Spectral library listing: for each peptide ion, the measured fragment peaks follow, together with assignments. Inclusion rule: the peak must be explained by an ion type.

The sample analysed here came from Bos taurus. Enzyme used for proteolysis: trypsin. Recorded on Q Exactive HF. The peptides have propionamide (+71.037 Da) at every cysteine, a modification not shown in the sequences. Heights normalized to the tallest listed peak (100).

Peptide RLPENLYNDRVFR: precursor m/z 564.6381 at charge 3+
(120.081,27) imm(F)
(136.076,72) imm(Y)
(157.109,27) y1-H2O+
(175.119,50) y1+
(270.194,15) b2+
(289.181,88) y4++
(558.963,100) precursor-NH3+++
(598.813,19) y9++
(599.311,23) y9++ 13C
(610.332,52) b5+
(711.859,57) y11++
(723.420,32) b6+
(759.887,20) y12-NH3++
(768.400,59) y12++
(789.404,31) y6-NH3+
(952.456,16) y7-NH3+
(1115.550,24) b9+
Probability correct: 99%

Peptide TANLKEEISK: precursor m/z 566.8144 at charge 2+
(84.081,66) imm(K-NH3)
(86.097,61) imm(L/I)
(87.056,40) imm(N)
(102.055,41) imm(E)
(129.102,96) y1-H2O+
(130.086,37) y1-NH3+
(145.097,100) a2+
(147.113,76) y1+
(173.092,72) b2+
(216.134,25) y2-H2O+
(234.144,69) y2+
(287.133,54) b3+
(347.227,26) y3+
(472.261,21) y8-NH3++
(480.768,69) y8++
(516.290,45) y9++
(558.308,23) precursor-NH3++
(605.311,29) y5+
(733.417,70) y6+
(786.404,18) b7+
(943.505,20) y8-NH3+
(960.535,32) y8+
Probability correct: 99%

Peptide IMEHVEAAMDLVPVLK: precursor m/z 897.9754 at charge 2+
(129.102,11) y1-H2O+
(147.113,11) y1+
(169.133,14) int(VP-CO)
(197.128,19) int(VP)
(260.197,40) y2+
(310.211,28) int(LVP)
(456.318,100) y4+
(511.233,27) b4+
(610.301,29) b5+
(739.340,21) b6+
(881.412,30) b8+
(1056.608,13) y10+
(1127.494,38) b10+
(1185.643,41) y11+
(1240.563,39) b11+
(1284.720,23) y12+
(1339.634,41) b12+
Probability correct: 99%

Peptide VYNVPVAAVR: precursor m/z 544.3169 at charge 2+
(87.056,14) imm(N)
(136.076,28) imm(Y)
(175.119,7) y1+
(186.123,14) int(NV-CO)
(214.118,4) int(NV)
(235.144,31) a2+
(263.139,22) b2+
(268.164,2) int(PVA)
(278.114,11) int(YN)
(306.696,5) y6++
(339.200,2) int(PVAA)
(349.186,3) a3+
(377.182,44) b3+
(416.260,3) y4+
(448.256,6) a4+
(476.249,4) b4+
(515.331,3) y5+
(595.355,4) y6-NH3+
(612.382,100) y6+
(711.456,7) y7+
(808.465,3) y8-NH3+
(825.493,27) y8+
Probability correct: 99%

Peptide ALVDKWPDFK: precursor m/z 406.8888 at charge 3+
(86.097,80) imm(L/I)
(120.081,10) imm(F)
(129.102,54) y1-H2O+
(130.086,6) y1-NH3+
(147.113,19) y1+
(157.134,100) a2+
(159.092,5) imm(W)
(185.129,26) b2+
(213.087,5) int(PD)
(244.130,12) int(DK)
(276.172,5) y2-H2O+
(284.196,3) b3+
(294.181,54) y2+
(343.198,8) int(VDK)
(360.156,5) int(PDF)
(399.165,5) int(WPD)
(402.210,5) y6-NH3++
(409.208,4) y3+
(410.722,6) y6++
(430.209,4) int(DKW)
(468.235,10) y7++
(506.261,38) y4+
(517.765,13) y8++
(527.261,3) int(DKWP)
(529.277,11) int(VDKW)
(674.331,5) y5-H2O+
(692.338,20) y5+
(820.442,6) y6+
(935.460,6) y7+
Probability correct: 99%